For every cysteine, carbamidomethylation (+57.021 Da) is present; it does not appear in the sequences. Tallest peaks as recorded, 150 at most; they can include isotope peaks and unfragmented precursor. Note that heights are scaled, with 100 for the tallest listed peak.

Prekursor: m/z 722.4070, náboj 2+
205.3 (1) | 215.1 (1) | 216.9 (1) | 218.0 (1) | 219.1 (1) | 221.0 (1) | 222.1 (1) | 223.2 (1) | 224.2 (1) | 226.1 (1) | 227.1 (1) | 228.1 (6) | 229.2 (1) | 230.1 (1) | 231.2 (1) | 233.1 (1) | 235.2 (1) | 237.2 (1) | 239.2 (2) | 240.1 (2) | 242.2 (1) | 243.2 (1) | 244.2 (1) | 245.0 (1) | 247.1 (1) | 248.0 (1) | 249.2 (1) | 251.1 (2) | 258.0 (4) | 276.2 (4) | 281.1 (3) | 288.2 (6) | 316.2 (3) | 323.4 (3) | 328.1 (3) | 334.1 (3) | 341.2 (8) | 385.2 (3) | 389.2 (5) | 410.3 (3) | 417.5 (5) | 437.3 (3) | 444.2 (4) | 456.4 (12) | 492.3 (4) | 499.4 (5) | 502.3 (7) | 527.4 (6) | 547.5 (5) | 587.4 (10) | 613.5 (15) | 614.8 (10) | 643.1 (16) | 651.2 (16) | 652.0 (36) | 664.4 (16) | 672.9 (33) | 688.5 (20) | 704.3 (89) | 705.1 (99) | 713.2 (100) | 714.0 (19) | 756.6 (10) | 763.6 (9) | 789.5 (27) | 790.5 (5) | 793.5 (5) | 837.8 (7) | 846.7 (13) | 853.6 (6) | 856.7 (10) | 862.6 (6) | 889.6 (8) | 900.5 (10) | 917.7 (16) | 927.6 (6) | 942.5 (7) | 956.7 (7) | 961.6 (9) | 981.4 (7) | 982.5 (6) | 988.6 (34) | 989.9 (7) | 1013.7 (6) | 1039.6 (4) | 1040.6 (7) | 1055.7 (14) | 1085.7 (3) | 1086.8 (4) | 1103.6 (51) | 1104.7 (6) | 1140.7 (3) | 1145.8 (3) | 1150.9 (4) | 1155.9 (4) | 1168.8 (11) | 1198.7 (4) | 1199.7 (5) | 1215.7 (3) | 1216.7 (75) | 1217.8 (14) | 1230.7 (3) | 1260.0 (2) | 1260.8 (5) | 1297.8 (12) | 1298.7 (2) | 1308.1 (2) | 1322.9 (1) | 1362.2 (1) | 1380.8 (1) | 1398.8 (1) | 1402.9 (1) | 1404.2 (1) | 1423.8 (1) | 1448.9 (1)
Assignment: VKIDAQTGEILEK
Confidence: high, 99%
Lower-ranked matches: n/a
Mods: none
Error: +1.0 ppm
Matched intensity: 50%
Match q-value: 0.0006
What each peak is: b2 = 228.1, y2 = 276.2, b3-H2O = 323.4, b3 = 341.2, y3 = 389.2, b4 = 456.4, a5 = 499.4, y4 = 502.3, b5 = 527.4, y5-H2O = 613.5, y12^2+ = 672.9, y6 = 688.5, precursor-H2O^2+ = 713.2, b7 = 756.6, y7 = 789.5, y7 M+1 = 790.5, y8-NH3 = 900.5, y8 = 917.7, b9 = 942.5, y9 = 988.6, b10 = 1055.7, y10-H2O = 1085.7, y10 = 1103.6, y10 M+1 = 1104.7, a11 = 1140.7, b11 = 1168.8, y11-H2O = 1198.7, y11-NH3 = 1199.7, y11 = 1216.7, y11 M+1 = 1217.8, b12 = 1297.8, b12 M+1 = 1298.7

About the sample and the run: The sample was obtained from Staphylococcus aureus subsp. aureus str. Newman. The study examines how a T-box riboswitch and RNase III/RNase J-mediated RNA decay control the methionine biosynthesis operon metICFE-mdh in Staphylococcus aureus. For proteomics, bacteria grown in chemically defined medium without methionine were given methionine and sampled over time, both for label-free protein quantification and for protein half-life determination by a SILAC-style heavy/light arginine and lysine medium switch. The protease used was trypsin. Fragment masses are of low resolution, good to about 0.5 m/z.